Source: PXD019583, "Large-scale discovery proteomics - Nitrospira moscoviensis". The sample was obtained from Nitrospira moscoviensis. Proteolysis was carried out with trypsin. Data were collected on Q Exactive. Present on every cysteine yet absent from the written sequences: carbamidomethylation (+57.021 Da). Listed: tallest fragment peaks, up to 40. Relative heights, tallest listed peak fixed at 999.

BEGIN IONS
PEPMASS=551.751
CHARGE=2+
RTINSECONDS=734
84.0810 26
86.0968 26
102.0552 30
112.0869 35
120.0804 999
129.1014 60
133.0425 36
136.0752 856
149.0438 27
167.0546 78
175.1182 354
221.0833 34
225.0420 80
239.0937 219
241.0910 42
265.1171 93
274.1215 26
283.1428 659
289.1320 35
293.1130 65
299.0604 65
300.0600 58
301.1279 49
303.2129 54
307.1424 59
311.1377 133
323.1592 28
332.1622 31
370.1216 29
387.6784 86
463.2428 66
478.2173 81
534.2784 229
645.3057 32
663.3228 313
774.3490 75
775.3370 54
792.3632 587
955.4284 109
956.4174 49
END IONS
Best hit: FYEEACKR
Reliability: 0.99
Other candidates: none
Calculated mass: 1101.4913 Da | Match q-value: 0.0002 | Taxon: Nitrospira moscoviensis
Fragment assignments:
84.0810 K-NH3 immonium
102.0552 E immonium
112.0869 R-NH3 immonium
120.0804 F immonium
133.0425 C(cam) immonium
136.0752 Y immonium
175.1182 y1
265.1171 int(YE-CO)
283.1428 a2
289.1320 int(CK)
293.1130 int(YE)
303.2129 y2
311.1377 b2
323.1592 y5-H2O²⁺
332.1622 y5²⁺
387.6784 y6-H2O²⁺
463.2428 y3
478.2173 y7²⁺
534.2784 y4
645.3057 y5-H2O
663.3228 y5
774.3490 y6-H2O
775.3370 y6-NH3
792.3632 y6
955.4284 y7